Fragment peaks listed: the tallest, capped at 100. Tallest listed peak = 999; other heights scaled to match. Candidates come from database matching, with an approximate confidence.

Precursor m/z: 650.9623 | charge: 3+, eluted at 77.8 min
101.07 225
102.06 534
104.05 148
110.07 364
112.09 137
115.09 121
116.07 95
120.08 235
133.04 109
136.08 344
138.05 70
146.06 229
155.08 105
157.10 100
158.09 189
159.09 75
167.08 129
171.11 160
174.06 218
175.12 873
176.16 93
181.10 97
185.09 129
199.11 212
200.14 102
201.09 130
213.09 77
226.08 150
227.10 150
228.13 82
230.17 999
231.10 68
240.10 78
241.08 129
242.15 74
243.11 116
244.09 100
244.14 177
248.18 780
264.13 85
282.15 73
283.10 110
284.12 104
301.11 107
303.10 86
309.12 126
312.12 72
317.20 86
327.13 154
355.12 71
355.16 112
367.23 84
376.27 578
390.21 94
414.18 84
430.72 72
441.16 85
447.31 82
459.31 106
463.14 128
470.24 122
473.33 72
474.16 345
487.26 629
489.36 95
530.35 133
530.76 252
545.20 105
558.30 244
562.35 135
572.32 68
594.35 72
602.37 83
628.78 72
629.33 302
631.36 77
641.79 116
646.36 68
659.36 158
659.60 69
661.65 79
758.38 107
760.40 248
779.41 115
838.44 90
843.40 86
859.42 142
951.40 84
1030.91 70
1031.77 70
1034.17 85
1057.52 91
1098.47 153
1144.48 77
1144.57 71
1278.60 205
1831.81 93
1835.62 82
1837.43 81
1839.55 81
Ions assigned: y(1) = 175.12, y(4) = 390.21, y(5) = 487.26, y(5)++ = 244.14, y(6) = 558.30, y(7) = 629.33, y(8) = 758.38, y(9) = 859.42, y(11) = 1057.52, b(1) = 174.06, b(2) = 303.10, b(4) = 474.16, b(5) = 545.20, y(1)-NH3 = 158.09, y(5)-NH3 = 470.24, a(1) = 146.06, GAV internal = 228.13, NGA internal = 243.11, ENG-H2O internal = 283.10, ENG internal = 301.11, immonium E = 102.06, immonium M = 104.05, immonium R-NH3 = 112.09, immonium Y = 136.08
Likeliest peptide: [Acetyl]-MENGAVYSPTTEAAPGTGR (0.90)
Modifications: acetylation on the N-terminus
Formula: C81H127N23O31S
Monoisotopic mass: 1949.8789 Da
Mass error: -7.1 ppm
Matched intensity: 35%
Protein: CKLF-like MARVEL transmembrane domain-containing protein 6 (Cmtm6, Q9CZ69)
Taxon: Mus musculus
Neutral mass: 1949.865 Da
Stretches of unproven order: N3-G4, V6-S8, P9-T10, G16-G18

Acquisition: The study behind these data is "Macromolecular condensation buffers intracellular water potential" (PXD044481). The sample was prepared from Mus musculus. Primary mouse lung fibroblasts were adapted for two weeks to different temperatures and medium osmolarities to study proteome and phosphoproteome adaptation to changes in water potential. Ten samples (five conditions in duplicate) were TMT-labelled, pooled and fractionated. Recorded for this sample: material: primary lung fibroblasts; tmt channels: control, hypoosmotic, hyperosmotic, low temperature, high temperature (duplicates) mixed in one run. Proteins were digested with trypsin. The mass spectrometer used was Q Exactive, with HCD as the fragmentation method.